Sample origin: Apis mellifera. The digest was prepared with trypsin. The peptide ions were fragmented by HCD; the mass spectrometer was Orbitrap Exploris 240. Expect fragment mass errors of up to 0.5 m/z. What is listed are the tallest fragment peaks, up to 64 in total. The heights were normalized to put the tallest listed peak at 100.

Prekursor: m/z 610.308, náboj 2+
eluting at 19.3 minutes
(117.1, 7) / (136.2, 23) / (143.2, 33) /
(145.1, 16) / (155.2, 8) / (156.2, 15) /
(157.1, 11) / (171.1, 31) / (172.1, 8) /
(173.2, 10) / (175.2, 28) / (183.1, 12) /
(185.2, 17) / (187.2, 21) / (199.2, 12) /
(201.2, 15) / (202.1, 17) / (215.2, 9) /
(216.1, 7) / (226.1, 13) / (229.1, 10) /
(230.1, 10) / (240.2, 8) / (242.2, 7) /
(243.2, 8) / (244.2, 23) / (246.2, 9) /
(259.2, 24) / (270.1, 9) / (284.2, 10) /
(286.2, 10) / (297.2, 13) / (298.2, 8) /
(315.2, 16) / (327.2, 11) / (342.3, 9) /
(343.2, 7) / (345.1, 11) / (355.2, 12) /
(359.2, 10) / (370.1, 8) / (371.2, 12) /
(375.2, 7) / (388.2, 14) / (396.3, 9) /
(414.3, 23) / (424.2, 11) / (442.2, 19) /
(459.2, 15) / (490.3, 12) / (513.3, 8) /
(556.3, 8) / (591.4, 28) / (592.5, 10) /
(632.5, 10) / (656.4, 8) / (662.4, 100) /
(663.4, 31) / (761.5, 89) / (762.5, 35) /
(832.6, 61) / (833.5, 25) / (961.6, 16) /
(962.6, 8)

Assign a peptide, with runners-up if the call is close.
SGNEAVATMIAR
ID confidence: secure, 99%

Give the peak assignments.
mz,ion
175.2,y1 +R
246.2,y2 +A
359.2,y3 +I
490.3,y4 +M
591.4,y5 +T
662.4,y6 +A
761.5,y7 +V
832.6,y8 +A
961.6,y9 +E
145.1,b2 +SG
259.2,b3 +N
388.2,b4 +E
459.2,b5 +A
229.1,y2-NH3
342.3,y3-NH3
242.2,b3-NH3
370.1,b4-H2O
371.2,b4-NH3
442.2,b5-NH3
117.1,a2
592.5,y5 iso1
663.4,y6 iso1
762.5,y7 iso1
833.5,y8 iso1
962.6,y9 iso1

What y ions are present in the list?
y1, y2, y3, y4, y5, y6, y7, y8 and y9.

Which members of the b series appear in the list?
b2, b3, b4 and b5.